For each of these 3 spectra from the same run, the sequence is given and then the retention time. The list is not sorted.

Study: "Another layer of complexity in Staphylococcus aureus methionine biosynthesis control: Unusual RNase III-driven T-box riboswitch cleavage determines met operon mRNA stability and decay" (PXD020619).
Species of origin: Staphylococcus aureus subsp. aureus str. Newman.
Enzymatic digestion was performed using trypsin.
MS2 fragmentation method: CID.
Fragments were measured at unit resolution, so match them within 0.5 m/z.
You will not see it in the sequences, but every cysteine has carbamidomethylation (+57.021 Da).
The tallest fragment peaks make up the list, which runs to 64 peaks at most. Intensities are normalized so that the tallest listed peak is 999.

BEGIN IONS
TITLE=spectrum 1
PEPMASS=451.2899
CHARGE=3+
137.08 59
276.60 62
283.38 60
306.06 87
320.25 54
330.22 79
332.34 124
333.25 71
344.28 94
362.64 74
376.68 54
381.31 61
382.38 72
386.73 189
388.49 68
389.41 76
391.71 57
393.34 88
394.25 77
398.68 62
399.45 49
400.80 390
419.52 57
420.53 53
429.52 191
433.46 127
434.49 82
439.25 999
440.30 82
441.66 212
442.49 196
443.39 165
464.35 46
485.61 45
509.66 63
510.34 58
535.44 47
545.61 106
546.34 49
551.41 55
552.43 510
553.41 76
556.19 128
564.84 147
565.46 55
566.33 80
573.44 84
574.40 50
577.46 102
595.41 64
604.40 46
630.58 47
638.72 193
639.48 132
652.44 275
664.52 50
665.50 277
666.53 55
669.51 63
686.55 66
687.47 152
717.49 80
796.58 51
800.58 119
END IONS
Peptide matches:
1. SK(+8.01)K(+8.01)PVMLIGVGAK(+8.01), probability 0.99
Identified fragments: 439.25 is y5; 552.43 is y6; 400.80 is b7^2+; 665.50 is y7; 687.47 is b6; 564.84 is y11^2+; 332.34 is a3; 800.58 is b7; 344.28 is b6^2+; 553.41 is y6 isotope; 382.38 is y4; 666.53 is y7 isotope; 796.58 is y8
RT (min): 32.5

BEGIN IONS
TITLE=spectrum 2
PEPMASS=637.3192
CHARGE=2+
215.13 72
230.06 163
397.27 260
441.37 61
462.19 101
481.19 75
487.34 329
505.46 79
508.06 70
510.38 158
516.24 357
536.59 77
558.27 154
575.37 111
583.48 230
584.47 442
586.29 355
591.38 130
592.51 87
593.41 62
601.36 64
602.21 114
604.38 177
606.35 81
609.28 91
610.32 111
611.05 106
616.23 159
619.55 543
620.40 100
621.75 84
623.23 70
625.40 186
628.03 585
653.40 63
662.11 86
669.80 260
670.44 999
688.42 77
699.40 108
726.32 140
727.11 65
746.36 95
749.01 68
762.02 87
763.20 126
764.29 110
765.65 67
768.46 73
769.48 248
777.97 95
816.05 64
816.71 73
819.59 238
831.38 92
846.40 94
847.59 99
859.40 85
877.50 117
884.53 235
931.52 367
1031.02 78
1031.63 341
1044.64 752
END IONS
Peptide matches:
1. EIFDVCINQK(+8.01), probability 0.99
Identified fragments: 670.44 is y5; 628.03 is parent-H2O^2+; 516.24 is y8^2+; 586.29 is b5-H2O; 1031.63 is y8; 487.34 is b4-H2O; 397.27 is y3; 769.48 is y6; 884.53 is y7; 604.38 is b5; 510.38 is y4; 877.50 is b7; 746.36 is b6-H2O; 859.40 is b7-H2O; 505.46 is b4; 215.13 is a2; 653.40 is y5-NH3
RT (min): 86.1

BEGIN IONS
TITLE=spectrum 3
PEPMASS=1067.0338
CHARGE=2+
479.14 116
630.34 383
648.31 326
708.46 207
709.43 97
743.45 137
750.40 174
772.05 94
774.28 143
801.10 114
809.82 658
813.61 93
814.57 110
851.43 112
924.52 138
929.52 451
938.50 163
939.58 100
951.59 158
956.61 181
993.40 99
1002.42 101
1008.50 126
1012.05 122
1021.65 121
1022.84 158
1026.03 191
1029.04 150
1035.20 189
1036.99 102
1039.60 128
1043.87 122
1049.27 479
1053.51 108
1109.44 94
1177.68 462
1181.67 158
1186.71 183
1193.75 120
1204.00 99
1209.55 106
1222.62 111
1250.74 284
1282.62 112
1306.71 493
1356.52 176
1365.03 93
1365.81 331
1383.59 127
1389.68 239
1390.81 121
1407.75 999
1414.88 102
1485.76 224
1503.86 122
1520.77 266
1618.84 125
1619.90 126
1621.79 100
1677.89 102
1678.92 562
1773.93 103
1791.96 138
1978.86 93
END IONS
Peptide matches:
1. VNQIGTLTETFDAIEM(+15.99)AQK(+8.01), probability 0.99
Identified fragments: 1407.75 is y12; 1678.92 is y15; 1306.71 is y11; 1177.68 is y10; 929.52 is y8; 630.34 is y5; 1520.77 is y13; 1485.76 is b14-H2O; 708.46 is b7-H2O; 1186.71 is b11-H2O; 956.61 is b9; 938.50 is b9-H2O; 1791.96 is y16; 743.45 is y6; 1039.60 is b10-H2O; 1503.86 is b14; 814.57 is y7; 1773.93 is y16-H2O; 1621.79 is y14
RT (min): 123.2